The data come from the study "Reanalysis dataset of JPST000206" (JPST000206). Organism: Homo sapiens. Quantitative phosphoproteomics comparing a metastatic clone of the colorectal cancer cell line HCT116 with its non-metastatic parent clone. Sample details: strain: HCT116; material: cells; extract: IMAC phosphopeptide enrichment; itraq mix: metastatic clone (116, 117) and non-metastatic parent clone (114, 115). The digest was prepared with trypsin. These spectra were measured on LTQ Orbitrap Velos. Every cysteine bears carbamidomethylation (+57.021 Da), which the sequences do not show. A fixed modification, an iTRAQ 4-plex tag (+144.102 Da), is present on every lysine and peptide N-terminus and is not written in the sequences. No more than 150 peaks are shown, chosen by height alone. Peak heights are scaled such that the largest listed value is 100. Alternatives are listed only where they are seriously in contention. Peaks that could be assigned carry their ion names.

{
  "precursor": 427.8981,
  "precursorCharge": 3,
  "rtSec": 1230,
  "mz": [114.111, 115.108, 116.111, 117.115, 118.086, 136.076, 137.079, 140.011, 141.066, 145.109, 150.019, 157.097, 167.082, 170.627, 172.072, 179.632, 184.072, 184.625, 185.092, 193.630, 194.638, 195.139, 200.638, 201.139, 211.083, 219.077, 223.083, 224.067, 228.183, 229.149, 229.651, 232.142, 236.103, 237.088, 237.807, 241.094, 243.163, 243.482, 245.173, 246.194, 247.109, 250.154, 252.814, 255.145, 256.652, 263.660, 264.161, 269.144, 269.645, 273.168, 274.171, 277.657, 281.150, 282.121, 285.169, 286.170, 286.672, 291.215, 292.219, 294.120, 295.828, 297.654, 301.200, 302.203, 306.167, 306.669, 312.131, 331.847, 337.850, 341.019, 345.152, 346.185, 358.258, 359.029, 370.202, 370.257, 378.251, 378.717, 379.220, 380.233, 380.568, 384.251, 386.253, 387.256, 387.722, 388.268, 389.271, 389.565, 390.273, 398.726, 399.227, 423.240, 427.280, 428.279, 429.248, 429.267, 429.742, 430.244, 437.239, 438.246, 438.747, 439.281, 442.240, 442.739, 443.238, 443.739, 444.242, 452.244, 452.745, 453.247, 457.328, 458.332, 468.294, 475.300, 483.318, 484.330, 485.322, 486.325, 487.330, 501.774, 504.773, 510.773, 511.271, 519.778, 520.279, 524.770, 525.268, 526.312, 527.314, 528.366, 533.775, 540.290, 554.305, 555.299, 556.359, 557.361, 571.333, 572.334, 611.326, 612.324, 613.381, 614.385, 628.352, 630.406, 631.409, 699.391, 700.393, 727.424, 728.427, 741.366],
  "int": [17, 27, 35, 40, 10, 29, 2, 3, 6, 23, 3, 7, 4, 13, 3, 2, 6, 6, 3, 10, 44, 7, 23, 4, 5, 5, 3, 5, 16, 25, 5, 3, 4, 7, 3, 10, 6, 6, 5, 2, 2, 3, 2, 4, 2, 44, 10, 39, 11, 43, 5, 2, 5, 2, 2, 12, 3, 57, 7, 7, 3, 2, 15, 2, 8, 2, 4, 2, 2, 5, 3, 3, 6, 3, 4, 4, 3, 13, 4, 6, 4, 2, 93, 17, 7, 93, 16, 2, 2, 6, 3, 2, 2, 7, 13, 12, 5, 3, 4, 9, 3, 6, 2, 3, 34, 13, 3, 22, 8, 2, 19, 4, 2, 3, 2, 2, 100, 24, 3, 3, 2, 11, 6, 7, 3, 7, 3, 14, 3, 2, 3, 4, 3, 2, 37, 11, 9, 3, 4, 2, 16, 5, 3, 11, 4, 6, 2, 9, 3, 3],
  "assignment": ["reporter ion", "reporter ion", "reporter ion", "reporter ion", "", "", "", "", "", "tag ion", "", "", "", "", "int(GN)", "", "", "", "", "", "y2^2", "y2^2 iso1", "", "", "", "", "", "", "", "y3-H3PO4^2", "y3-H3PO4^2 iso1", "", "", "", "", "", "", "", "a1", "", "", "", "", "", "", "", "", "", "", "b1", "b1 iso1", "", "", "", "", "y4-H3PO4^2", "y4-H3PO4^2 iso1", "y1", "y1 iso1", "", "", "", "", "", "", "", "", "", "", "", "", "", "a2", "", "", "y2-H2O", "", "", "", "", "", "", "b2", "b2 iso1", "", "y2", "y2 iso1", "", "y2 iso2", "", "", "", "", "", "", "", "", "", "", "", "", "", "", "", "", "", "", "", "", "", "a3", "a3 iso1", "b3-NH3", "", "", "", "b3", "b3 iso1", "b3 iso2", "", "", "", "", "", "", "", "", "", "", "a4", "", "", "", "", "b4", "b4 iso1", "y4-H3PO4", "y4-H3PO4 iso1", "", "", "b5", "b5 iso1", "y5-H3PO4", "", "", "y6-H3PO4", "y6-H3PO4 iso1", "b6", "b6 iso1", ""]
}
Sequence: QLVAGNS(+79.97)PK
How sure: near certain
Modifications: phosphorylation on S7 | Monoisotopic mass: 1280.6733 Da | Mass error: -0.7 ppm | Intensity explained: 55% | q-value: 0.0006 | Order not fixed by the main ion series: none